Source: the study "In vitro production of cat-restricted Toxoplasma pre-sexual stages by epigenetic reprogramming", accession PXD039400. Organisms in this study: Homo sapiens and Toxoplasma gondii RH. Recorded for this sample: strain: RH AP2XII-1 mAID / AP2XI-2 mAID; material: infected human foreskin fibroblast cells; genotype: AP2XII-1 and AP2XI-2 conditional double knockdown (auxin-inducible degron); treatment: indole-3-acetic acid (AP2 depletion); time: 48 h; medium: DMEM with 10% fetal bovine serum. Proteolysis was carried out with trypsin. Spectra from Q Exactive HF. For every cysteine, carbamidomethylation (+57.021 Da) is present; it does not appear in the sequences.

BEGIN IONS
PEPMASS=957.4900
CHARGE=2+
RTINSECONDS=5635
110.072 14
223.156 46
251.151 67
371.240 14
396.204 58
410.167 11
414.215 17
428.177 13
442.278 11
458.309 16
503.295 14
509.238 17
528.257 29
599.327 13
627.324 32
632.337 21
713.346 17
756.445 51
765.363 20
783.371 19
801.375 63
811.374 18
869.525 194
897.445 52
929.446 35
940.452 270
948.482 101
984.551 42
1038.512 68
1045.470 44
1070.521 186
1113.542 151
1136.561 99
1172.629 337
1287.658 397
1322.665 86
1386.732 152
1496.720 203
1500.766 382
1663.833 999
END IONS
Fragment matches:
371.240	y3 +PVR
442.278	y4 +A
756.445	y8
869.525	y9 +L
984.551	y10 +D
1172.629	y12 +ST
1287.658	y13 +D
1386.732	y14 +V
1500.766	y15 +N
1663.833	y16 +Y
251.151	b2 +HL
414.215	b3 +Y
528.257	b4 +N
627.324	b5 +V
1045.470	b9
396.204	b3-H2O
811.374	b7-H2O
223.156	a2
599.327	a5
948.482	p-H2O++
110.072	imm H
Interpretation: HLYNVDSTDLGSAVAPVR
Estimated probability: 0.99
Molecular formula: C83H132N24O28
Monoisotopic mass: 1912.9643 Da
Matched intensity: 69%
Bonds covered: 10 of 17
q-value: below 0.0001
Order not shown by the fragments: H1-L2, S7-T8, G11-V14, P16-R18